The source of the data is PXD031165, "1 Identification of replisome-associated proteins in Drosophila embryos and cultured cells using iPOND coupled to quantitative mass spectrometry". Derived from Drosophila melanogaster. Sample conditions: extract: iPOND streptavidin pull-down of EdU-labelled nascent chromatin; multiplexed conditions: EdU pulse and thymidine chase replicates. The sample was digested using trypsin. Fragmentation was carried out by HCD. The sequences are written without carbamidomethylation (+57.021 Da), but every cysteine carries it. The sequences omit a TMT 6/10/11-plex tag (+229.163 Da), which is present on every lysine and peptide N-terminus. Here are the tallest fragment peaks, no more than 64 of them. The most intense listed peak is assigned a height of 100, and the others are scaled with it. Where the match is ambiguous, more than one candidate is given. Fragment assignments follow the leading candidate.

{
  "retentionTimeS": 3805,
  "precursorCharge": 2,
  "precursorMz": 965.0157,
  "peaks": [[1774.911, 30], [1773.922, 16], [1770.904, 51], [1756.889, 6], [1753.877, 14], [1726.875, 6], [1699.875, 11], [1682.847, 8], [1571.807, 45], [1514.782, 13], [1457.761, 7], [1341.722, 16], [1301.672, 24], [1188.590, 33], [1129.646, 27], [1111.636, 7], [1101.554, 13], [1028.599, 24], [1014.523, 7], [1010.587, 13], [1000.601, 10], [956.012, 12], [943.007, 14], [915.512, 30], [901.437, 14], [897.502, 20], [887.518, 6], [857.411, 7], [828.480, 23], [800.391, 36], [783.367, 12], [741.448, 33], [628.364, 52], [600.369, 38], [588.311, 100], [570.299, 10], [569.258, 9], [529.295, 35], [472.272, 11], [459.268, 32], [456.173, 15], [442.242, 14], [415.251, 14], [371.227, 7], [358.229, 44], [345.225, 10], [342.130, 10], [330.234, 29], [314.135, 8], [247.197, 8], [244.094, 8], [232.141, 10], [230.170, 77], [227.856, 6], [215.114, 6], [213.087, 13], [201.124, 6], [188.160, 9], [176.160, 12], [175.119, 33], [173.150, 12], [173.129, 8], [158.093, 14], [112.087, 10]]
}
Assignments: R-17 immonium = 112.09 | y1-17 = 158.09 | int(IS-28) = 173.13 | y1 = 175.12 | int(IS) = 201.12 | int(PD) = 213.09 | y2-17 = 215.11 | intact tag = 230.17 | y2 = 232.14 | int(EN) = 244.09 | int(TPD) = 314.14 | a1 = 330.23 | int(PDE) = 342.13 | y3 = 345.23 | b1 = 358.23 | b2 = 415.25 | y4-17 = 442.24 | int(PDEN) = 456.17 | y4 = 459.27 | b3 = 472.27 | b4 = 529.30 | int(PDENL) = 569.26 | y5-18 = 570.30 | y5 = 588.31 | a5 = 600.37 | b5 = 628.36 | b6 = 741.45 | y7-17 = 783.37 | y7 = 800.39 | b7 = 828.48 | a8 = 887.52 | b8-18 = 897.50 | y8 = 901.44 | b8 = 915.51 | p-18^2 = 956.01 | a9 = 1000.60 | b9-18 = 1010.59 | y9 = 1014.52 | b9 = 1028.60 | y10 = 1101.55 | b10-18 = 1111.64 | b10 = 1129.65 | y11 = 1188.59 | y12 = 1301.67 | b12 = 1341.72 | y14 = 1457.76 | y15 = 1514.78 | y16 = 1571.81
Sequence: QGGGVISSITPDENLGR (confident, 99%)
Precursor error: +0.1 ppm
Share of listed intensity explained: 83%
Bonds covered: 15 of 16
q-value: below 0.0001
Organism: Drosophila melanogaster
Stretches of unproven order: P11-D12